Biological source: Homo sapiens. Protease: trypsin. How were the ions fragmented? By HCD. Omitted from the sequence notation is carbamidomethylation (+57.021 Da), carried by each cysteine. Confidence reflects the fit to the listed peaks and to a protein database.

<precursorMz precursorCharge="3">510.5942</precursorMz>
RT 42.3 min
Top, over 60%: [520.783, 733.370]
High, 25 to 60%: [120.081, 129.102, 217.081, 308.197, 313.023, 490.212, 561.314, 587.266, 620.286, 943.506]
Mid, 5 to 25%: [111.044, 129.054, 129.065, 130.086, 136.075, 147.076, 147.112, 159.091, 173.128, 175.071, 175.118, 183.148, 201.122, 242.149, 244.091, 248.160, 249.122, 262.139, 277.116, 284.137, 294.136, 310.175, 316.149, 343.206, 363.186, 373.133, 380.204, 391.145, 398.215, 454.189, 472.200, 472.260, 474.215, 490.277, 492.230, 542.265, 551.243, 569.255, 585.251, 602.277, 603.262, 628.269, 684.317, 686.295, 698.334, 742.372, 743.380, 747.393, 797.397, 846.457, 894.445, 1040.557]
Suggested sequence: SSSQ[Deamidated]VPPILQETDK [0.99]
Mods: deamidation on Q4; Monoisotopic mass: 1528.7621 Da; Source protein: Protein LYRIC (MTDH, Q86UE4); Residues: 532-545; Taxon: Homo sapiens; Neutral mass: 1528.761 Da; Order not shown by the fragments: S3-Q4
Fragment matches: 129.102 [y1-H2O], 130.086 [y1-NH3], 147.076 [a2], 147.112 [y1], 175.071 [b2], 217.081 [int SQ[Deamidated]], 242.149 [int LQ], 244.091 [b3-H2O], 262.139 [y2], 308.197 [int PPI], 316.149 [int SQ[Deamidated]V], 363.186 [y3], 373.133 [b4-H2O], 391.145 [b4], 472.200 [b5-H2O], 472.260 [y8²⁺], 474.215 [y4-H2O], 490.212 [b5], 492.230 [y4], 520.783 [y9²⁺], 561.314 [y10-H2O²⁺], 569.255 [b6-H2O], 587.266 [b6], 602.277 [y5-H2O], 603.262 [y5-NH3], 620.286 [y5], 684.317 [b7], 733.370 [y6], 797.397 [b8], 846.457 [y7], 943.506 [y8], 1040.557 [y9]